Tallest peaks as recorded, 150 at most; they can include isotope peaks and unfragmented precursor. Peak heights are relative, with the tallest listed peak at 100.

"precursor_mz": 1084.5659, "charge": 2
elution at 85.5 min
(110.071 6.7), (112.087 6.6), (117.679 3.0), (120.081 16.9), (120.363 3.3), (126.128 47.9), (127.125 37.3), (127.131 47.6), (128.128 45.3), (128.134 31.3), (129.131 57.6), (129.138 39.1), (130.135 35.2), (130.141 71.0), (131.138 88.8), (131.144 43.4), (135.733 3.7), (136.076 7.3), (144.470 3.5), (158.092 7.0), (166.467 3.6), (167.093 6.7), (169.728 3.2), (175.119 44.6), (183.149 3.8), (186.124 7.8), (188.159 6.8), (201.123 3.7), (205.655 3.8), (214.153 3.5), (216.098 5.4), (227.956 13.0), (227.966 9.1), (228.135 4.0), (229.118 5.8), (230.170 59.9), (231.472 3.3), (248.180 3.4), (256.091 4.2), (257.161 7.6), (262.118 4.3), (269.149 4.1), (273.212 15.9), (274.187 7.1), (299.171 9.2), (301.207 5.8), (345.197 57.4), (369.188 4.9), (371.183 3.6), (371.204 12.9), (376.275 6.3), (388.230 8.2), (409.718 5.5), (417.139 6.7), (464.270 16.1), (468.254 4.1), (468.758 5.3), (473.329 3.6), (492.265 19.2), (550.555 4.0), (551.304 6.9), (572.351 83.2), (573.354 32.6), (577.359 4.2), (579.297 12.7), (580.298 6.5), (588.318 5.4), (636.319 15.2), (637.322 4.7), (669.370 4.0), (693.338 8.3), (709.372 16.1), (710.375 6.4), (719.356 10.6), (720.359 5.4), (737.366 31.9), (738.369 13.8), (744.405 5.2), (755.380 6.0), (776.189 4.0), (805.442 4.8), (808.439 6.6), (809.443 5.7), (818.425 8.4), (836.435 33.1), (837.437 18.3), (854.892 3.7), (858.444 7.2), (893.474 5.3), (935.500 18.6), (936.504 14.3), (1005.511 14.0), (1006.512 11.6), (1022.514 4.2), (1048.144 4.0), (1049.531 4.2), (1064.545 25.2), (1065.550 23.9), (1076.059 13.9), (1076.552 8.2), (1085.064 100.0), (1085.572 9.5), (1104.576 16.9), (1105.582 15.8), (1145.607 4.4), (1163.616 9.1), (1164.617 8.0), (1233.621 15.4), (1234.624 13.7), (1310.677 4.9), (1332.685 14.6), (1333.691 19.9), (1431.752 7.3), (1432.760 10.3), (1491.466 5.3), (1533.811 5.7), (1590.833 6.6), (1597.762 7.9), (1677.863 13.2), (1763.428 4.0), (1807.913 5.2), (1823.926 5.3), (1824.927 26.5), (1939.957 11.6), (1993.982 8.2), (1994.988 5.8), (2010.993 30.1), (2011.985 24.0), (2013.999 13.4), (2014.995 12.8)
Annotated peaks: 175.12 (y1 +R), 274.19 (y2 +V), 388.23 (y3 +N), 572.35 (y5 +AI), 744.41 (y7 +GD), 858.44 (y8 +N), 1005.51 (y9 +F), 1104.58 (y10 +V), 1233.62 (y11 +E), 1332.69 (y12 +V), 1431.75 (y13 +V), 1823.93 (y17), 345.20 (b1 +[TMT6plex]-D), 492.27 (b2 +F), 579.30 (b3 +S), 636.32 (b4 +G), 737.37 (b5 +T), 836.44 (b6 +V), 935.50 (b7 +V), 1064.55 (b8 +E), 1163.62 (b9 +V), 1310.68 (b10 +F), 158.09 (y1-NH3), 257.16 (y2-NH3), 371.20 (y3-NH3), 669.37 (y6-H2O), 719.36 (b5-H2O), 818.43 (b6-H2O), 1145.61 (b9-H2O), 464.27 (a2), 551.30 (a3), 709.37 (a5), 808.44 (a6), 201.12 (internal TV), 228.14 (internal IN), 229.12 (internal VE), 262.12 (internal FN), 299.17 (internal AIN), 112.09 (immonium R-NH3), 120.08 (immonium F), 230.17 (intact tag), 126.13 (reporter), 127.13 (reporter), 127.13 (reporter), 128.13 (reporter), 128.13 (reporter), 129.13 (reporter), 129.14 (reporter), 130.14 (reporter), 130.14 (reporter), 131.14 (reporter), 131.14 (reporter), 573.35 (y5 13C), 580.30 (b3 13C), 637.32 (b4 13C), 710.38 (a5 13C), 720.36 (b5-H2O 13C), 738.37 (b5 13C), 809.44 (a6 13C), 837.44 (b6 13C), 936.50 (b7 13C), 1006.51 (y9 13C), 1065.55 (b8 13C), 1105.58 (y10 13C), 1164.62 (b9 13C), 1234.62 (y11 13C), 1333.69 (y12 13C), 1432.76 (y13 13C)
Possible peptides:
* [TMT6plex]-DFSGTVVEVFNGDAINVR (prob. 0.99)
Modified residues: a TMT 6/10/11-plex tag on the N-terminus; Calculated mass: 2167.1112 Da; Error: +2.8 ppm; Backbone bonds with an ion: 15 of 17; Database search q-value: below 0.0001; Residues the ladder does not order: G12-D13, A14-I15

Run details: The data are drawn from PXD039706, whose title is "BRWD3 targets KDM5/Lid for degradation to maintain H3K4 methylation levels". Species sampled: Drosophila melanogaster. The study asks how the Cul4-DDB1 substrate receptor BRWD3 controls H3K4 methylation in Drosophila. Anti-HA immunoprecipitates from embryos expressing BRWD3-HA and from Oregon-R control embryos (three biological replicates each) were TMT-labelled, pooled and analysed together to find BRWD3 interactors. Recorded for this sample: material: embryos; time: 18-24 h after egg laying; extract: anti-HA immunoprecipitation; mixed conditions: BRWD3-HA IP and Oregon-R control IP, 3 replicates each. The peptides result from digestion with trypsin. Recorded with HCD fragmentation (instrument: Orbitrap Fusion).